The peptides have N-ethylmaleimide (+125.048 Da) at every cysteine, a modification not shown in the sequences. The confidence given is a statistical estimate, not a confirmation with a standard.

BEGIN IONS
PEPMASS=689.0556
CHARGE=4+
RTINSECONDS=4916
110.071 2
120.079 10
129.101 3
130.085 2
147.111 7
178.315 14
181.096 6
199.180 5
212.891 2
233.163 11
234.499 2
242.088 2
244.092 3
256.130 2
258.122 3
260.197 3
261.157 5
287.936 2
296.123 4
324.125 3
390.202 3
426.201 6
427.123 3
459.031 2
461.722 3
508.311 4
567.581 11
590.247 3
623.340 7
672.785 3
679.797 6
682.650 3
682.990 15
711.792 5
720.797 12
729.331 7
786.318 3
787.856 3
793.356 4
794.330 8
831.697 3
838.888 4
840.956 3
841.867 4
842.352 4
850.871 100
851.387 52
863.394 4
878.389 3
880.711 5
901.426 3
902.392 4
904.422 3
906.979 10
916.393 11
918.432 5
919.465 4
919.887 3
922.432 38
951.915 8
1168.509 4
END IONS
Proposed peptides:
1. LFEFMHETHEGVQDMACDTFIK | 99%
Modified residues: only the fixed ones; Chemical formula: C122H177N29O38S3; Calculated monoisotopic mass: 2752.1971 Da; Precursor error: -1.4 ppm; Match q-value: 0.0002; Neutral mass: 2752.193 Da
Matched peaks: 147.111 -> y1, 260.197 -> y2, 508.311 -> y4, 623.340 -> y5, 851.387 -> y6, 426.201 -> y6++, 922.432 -> y7, 461.722 -> y7++, 1168.509 -> y9, 831.697 -> y20+++, 880.711 -> y21+++, 261.157 -> b2, 390.202 -> b3, 679.797 -> b11++, 729.331 -> b12++, 793.356 -> b13++, 850.871 -> b14++, 567.581 -> b14+++, 916.393 -> b15++, 951.915 -> b16++, 129.101 -> y1-H2O, 130.085 -> y1-NH3, 904.422 -> y7-H2O, 841.867 -> b14-H2O++, 842.352 -> b14-NH3++, 233.163 -> a2, 244.092 -> int. QD, 110.071 -> H immonium, 120.079 -> F immonium

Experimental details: Species listed for the study: Yarrowia lipolytica and Rhodotorula toruloides. Sample details: strain: IFO0880; material: cells; method: label-free data-dependent acquisition, Orbitrap Fusion Lumos. The peptides result from digestion with trypsin. Acquired with HCD fragmentation.